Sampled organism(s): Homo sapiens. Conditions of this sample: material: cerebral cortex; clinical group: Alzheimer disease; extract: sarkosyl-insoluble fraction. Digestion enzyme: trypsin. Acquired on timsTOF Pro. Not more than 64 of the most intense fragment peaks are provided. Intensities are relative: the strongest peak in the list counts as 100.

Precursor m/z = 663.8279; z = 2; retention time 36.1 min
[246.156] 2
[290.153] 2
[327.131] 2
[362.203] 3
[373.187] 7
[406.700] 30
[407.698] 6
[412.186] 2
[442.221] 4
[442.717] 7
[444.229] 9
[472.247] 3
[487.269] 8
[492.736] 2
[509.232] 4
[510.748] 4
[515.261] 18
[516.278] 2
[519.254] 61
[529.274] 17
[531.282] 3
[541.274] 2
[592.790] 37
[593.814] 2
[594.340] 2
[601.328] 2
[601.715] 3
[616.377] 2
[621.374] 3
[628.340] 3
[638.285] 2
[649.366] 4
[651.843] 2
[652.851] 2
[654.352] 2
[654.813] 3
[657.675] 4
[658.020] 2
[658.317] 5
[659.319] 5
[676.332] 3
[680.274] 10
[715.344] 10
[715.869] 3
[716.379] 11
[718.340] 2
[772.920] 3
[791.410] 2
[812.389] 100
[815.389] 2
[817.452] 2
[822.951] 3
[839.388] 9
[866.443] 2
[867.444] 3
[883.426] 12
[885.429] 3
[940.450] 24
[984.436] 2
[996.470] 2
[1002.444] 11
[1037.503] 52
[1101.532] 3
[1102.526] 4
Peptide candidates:
1. AAFPGAPGEGPEAR, 99%
PTMs: none
Molecular formula: C58H87N17O19
Calculated mass: 1325.6364 Da
Intensity explained: 72%
Cleavages seen: 10 of 13
Protein: Microtubule-associated protein tau (MAPT, P10636)
Peak identities:
y2 246.16
b3 290.15
int. AFPG 373.19
y8²⁺ 406.70
y9²⁺ 442.22
b5 444.23
y4 472.25
a6 487.27
y11-NH3²⁺ 510.75
b6 515.26
y11²⁺ 519.25
y5 529.27
y12²⁺ 592.79
prec-H2O²⁺ 654.81
y6 658.32
y7 715.34
y8 812.39
y9 883.43
y10 940.45
y11 1037.50